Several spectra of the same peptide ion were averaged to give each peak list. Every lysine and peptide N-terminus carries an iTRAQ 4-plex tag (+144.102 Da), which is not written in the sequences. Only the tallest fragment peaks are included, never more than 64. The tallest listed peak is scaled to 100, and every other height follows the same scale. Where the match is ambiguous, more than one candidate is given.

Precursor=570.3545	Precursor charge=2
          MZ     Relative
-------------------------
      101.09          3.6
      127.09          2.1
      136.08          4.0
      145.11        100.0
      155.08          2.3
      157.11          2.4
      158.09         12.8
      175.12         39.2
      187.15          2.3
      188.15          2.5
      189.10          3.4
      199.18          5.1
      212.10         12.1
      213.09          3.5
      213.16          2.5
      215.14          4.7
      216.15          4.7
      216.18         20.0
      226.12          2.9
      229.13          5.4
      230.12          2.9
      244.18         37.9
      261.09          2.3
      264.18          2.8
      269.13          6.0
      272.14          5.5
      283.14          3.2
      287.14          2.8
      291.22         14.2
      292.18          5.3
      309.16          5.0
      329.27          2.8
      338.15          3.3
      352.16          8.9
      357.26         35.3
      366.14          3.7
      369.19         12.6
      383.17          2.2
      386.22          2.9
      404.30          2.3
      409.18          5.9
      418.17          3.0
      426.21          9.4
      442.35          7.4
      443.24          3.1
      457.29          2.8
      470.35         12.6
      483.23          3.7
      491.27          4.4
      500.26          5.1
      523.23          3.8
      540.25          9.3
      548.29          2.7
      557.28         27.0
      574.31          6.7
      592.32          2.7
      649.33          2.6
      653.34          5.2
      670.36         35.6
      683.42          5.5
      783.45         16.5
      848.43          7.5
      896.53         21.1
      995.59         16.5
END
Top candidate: VLILGGGPNR
Conf.: 99%
Modified residues: only the fixed ones | Monoisotopic mass: 1138.6944 Da | Protein match: Carbamoyl phosphate synthase arginine-specific large chain, chloroplastic (CARB, Q42601) | Location: 652-661 | Organism: Arabidopsis thaliana
Explained peaks: internal-GP-CO = 127.09, cleaved tag = 145.11, internal-GP = 155.08, y1-H2O = 157.11, y1-NH3 = 158.09, y1 = 175.12, internal-PN = 212.10, a1 = 216.18, b1 = 244.18, internal-GPN = 269.13, y2-NH3 = 272.14, a2 = 329.27, b2 = 357.26, y3-NH3 = 369.19, y3 = 386.22, y4-NH3 = 426.21, a3 = 442.35, y4 = 443.24, b3 = 470.35, y5-NH3 = 483.23, y5 = 500.26, y6-NH3 = 540.25, y6 = 557.28, y7-NH3 = 653.34, y7 = 670.36, y8 = 783.45, y9 = 896.53

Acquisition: organism=Arabidopsis thaliana. The fragments were produced by HCD.